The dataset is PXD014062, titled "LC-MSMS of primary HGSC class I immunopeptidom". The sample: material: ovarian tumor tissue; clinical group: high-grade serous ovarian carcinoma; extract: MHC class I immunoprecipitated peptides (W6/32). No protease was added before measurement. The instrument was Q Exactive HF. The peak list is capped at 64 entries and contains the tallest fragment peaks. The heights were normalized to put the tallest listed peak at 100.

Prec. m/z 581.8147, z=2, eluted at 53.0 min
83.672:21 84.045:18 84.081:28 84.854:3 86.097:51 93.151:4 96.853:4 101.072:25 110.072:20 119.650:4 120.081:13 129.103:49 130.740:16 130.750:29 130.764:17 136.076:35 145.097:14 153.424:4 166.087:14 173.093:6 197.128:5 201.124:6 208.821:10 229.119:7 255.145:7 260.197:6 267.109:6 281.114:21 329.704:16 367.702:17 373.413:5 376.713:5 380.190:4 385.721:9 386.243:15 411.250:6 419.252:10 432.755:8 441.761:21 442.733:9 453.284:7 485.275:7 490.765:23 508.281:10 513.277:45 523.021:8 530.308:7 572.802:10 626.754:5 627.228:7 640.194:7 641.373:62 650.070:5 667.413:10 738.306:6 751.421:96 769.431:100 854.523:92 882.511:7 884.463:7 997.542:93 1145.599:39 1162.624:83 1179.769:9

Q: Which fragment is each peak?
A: y1 (166.09), y2 (281.11), b4 (513.28), b5 (641.37), b6 (769.43), b7 (882.51), b7++ (441.76), b8 (997.54), b6-H2O (751.42), b7-H2O++ (432.76), b8-NH3++ (490.77), a1 (101.07), a7 (854.52), precursor (1162.62), internal ID-CO (201.12), internal ID (229.12), internal IDKQ (485.28), Q-NH3 immonium (84.05), K-NH3 immonium (84.08), L/I immonium (86.10), F immonium (120.08)

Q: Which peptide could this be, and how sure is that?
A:
#1 QRIDKQIDF: firm, 99%

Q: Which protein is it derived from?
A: Desmoplakin (DSP, P15924), residues 868 to 876.